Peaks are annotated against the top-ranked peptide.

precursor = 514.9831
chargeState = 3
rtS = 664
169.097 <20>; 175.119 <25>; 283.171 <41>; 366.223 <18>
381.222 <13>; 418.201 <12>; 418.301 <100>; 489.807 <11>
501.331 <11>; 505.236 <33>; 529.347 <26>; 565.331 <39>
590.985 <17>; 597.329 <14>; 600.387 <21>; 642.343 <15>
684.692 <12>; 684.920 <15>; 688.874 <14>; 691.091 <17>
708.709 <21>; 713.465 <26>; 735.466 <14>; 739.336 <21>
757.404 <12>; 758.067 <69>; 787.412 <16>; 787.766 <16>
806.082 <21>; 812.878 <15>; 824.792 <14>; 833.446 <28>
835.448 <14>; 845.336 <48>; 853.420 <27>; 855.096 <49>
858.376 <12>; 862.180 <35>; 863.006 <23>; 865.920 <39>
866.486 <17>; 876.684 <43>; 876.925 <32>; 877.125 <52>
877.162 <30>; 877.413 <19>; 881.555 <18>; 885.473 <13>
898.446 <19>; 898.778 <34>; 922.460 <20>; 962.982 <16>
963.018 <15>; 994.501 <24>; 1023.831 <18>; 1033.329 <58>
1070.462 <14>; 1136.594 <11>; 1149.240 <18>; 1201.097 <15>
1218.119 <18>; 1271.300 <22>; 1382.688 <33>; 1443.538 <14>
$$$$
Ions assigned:
175.119 → y1+
529.347 → y4+
600.387 → y5+
713.465 → y6+
881.555 → y8+
489.807 → y9++
418.301 → b1+
565.331 → b2+
Best match: (+304.21)-IM(+15.99)PPALALQLR
Assignment confidence: firm
Modified residues: a TMTpro tag on the N-terminus and oxidation on M2; Chemical formula: C64[13C]7H124N16[15N]2O17S; Intensity explained: 17%; Bonds covered: 7 of 10; Precursor neutral mass: 1541.927 Da

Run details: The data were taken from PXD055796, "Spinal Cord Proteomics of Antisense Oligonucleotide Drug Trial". The sample comes from Homo sapiens. Proteins were digested with trypsin. For these measurements the instrument was Orbitrap Astral and fragmentation was done by HCD.